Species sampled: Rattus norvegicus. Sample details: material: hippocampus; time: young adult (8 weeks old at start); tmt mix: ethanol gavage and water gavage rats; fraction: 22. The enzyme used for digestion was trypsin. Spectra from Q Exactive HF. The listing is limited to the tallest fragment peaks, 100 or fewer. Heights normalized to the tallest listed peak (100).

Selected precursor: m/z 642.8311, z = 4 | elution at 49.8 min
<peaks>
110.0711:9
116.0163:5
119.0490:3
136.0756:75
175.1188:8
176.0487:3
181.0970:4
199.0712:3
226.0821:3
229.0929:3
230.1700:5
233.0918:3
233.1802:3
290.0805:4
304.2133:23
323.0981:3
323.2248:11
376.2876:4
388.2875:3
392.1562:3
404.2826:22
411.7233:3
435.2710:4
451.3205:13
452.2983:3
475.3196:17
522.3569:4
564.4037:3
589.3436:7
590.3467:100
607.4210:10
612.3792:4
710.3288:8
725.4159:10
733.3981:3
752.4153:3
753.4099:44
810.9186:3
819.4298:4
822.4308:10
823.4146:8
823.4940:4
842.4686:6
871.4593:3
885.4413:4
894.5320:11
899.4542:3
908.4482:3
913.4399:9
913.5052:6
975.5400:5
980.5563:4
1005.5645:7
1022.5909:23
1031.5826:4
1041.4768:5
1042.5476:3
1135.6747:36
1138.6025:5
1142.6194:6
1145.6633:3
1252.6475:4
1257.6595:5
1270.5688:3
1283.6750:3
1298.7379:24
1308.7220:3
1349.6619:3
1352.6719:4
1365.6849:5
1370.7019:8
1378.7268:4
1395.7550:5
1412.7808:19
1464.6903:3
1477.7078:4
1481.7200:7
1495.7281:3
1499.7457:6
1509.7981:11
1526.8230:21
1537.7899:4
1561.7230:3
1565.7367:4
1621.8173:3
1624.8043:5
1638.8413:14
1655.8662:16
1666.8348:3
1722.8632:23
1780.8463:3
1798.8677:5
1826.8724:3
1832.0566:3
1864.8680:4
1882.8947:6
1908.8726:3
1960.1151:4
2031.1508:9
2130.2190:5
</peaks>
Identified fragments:
| m/z | ion |
|---|---|
| 590.3467 | b3 |
| 136.0756 | Imm-Y |
| 753.4099 | b4 |
| 1135.6747 | y7 |
| 1298.7379 | y8 |
| 1022.5909 | y6 |
| 304.2133 | y2 2+ |
| 404.2826 | b1 |
| 1526.8230 | y10 |
| 1412.7808 | y9 |
| 475.3196 | b2 |
| 1655.8662 | y11 |
| 1638.8413 | y11-NH3 |
| 894.5320 | y5 |
| 1509.7981 | y10-NH3 |
| 725.4159 | a4 |
| 607.4210 | y2 |
| 913.4399 | b5 |
| 175.1188 | y1 |
| 1005.5645 | y6-NH3 |
| 1798.8677 | y12-NH3 |
| 1395.7550 | y9-NH3 |
| 376.2876 | a1 |
| 290.0805 | internal C[Carbamidomethyl]E |
| 819.4298 | y11-H2O 2+ |
| 885.4413 | a5 |
| 823.4940 | y4 |
| 229.0929 | internal NN |
| 1270.5688 | b8 |
| 392.1562 | internal NNY |
| 899.4542 | y12-H2O 2+ |
| 908.4482 | y12 2+ |
Top candidate: [TMTpro]-VADYC[Carbamidomethyl]ENNYIQATDK[TMTpro]R 99%
Formula: C98[13C]14H176N26[15N]4O36S; Monoisotopic mass: 2567.2935 Da; Organism: Rattus norvegicus; Precursor neutral mass: 2567.295 Da